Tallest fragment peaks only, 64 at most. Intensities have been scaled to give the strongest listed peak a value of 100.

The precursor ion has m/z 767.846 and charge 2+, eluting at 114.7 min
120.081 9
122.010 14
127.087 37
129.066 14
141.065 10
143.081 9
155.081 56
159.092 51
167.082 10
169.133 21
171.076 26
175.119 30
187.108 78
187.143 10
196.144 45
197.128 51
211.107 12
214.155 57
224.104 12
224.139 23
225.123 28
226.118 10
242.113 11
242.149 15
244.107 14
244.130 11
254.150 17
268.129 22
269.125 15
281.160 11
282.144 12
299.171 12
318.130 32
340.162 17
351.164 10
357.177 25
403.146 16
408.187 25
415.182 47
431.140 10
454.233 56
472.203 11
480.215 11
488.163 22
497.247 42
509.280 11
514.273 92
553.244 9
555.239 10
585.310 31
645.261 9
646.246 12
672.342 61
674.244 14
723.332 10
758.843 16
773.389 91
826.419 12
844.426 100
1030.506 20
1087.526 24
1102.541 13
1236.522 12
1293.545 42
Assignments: 127.087: internal-PG-CO, 155.081: internal-PG, 159.092: imm. W, 175.119: y1, 214.155: a2, 224.139: b2-H2O, 225.123: b2-NH3, 226.118: internal-APG, 242.149: b2, 244.107: internal-GW, 269.125: internal-PGN, 281.160: b3-H2O, 282.144: b3-NH3, 299.171: b3, 340.162: internal-APGN, 357.177: internal-TSAP, 431.140: b4-NH3, 488.163: b5-NH3, 497.247: y5-NH3, 514.273: y5, 585.310: y6, 672.342: y7, 674.244: b6-NH3, 758.843: precursor-H2O^2, 773.389: y8, 826.419: y9-H2O, 844.426: y9, 1030.506: y10, 1087.526: y11, 1236.522: y12, 1293.545: y13
Leading candidate: QLGC(mmts)GWATSAPGNAR [very strong]
PTMs: methylthio (MMTS) blocking on C4
Calculated monoisotopic mass: 1533.6817 Da
Bonds covered: 10 of 14
Measured neutral mass: 1533.677 Da

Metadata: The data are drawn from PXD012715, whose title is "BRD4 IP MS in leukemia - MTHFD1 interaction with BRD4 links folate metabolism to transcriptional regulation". Sample organism: Homo sapiens. Conditions of this sample: material: nuclear extract of leukemia cells; treatment: IgG control pull-down; extract: BRD4 immunopurification, on-bead digest. Digestion enzyme: trypsin. Acquisition: HCD on Q Exactive.